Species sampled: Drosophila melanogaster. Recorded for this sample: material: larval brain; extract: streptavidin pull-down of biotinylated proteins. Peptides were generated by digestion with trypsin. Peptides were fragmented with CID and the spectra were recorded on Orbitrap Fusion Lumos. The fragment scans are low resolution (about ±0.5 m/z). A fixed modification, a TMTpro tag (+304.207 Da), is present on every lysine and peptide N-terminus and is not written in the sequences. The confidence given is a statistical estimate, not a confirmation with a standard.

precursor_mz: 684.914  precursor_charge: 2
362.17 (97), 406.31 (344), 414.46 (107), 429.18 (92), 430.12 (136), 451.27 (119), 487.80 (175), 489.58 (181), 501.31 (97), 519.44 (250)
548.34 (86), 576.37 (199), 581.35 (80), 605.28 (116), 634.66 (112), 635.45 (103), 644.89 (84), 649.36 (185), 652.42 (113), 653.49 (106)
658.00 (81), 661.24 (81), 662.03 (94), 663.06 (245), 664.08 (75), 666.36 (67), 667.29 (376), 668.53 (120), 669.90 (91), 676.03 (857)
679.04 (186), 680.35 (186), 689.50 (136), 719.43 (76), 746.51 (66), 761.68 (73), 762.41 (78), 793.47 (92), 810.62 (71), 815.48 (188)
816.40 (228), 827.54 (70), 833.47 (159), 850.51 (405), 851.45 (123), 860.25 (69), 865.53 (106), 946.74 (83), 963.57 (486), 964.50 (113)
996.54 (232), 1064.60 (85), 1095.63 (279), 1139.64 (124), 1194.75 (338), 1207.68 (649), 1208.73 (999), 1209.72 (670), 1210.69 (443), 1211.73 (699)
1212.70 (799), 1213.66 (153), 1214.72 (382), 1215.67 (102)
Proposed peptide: TIGIGSYVVR [99%]
PTMs: only the fixed ones
Molecular formula: C56[13C]7H106N14[15N]2O17
Calculated monoisotopic mass: 1367.8097 Da
Intensity explained: 34%
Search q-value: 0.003
Source protein: Acetyl-CoA carboxylase, isoform A (Acc, A1Z784)
Location: 1955-1964
Precursor neutral mass: 1367.813 Da
Residues the ladder does not order: none
Assigned peaks:
- p-H2O(2+), 676.03
- y9, 963.57
- y8, 850.51
- b1, 406.31
- b9, 1194.75
- b8, 1095.63
- b2, 519.44
- b7, 996.54
- b3, 576.37
- b6-H2O, 815.48
- y6, 680.35
- b6, 833.47
- b4, 689.50
- y8 isotope, 851.45
- y9 isotope, 964.50
- b2-H2O, 501.31
- y7, 793.47
- a3, 548.34
- b5, 746.51